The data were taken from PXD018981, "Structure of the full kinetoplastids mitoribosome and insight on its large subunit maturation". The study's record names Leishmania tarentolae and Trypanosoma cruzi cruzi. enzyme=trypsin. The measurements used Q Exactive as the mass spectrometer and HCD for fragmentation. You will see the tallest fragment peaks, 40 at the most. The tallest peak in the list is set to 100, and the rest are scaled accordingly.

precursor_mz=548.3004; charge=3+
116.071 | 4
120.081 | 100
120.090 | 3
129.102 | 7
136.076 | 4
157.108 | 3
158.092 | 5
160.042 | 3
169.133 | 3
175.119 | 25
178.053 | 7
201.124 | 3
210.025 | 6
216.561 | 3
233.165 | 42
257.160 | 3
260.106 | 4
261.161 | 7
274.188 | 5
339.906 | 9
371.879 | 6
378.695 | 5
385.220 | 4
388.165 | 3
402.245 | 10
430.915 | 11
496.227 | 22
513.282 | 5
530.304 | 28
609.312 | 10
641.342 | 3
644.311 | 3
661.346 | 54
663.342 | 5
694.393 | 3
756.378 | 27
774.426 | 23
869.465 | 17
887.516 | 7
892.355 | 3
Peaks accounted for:
y1 +R: 175.119
y2 +V: 274.188
y3 +Q: 402.245
y4 +Q: 530.304
y5 +M: 661.346
y6 +I: 774.426
y7 +L: 887.516
b2 +FI: 261.161
b5 +SRH: 641.342
b6 +D: 756.378
b6^2: 378.695
b7 +L: 869.465
y1-18: 157.108
y1-17: 158.092
y2-17: 257.160
y3-17: 385.220
y4-17: 513.282
y5-17: 644.311
a2: 233.165
internal IS: 201.124
internal MQ: 260.106
internal MQQ: 388.165
internal SRHD: 496.227
imm. F: 120.081
Likeliest peptide: FISRHDLIMQQVR
Estimated confidence: 99%
Monoisotopic mass: 1641.8773 Da
Matched intensity: 82%
Source protein: Mitochondrial RNA binding complex 1 subunit (LtaPh_2119400, A0A640KLW5)
Residues: 269-281
Taxon: Leishmania tarentolae
Residues the ladder does not order: F1-I2, S3-H5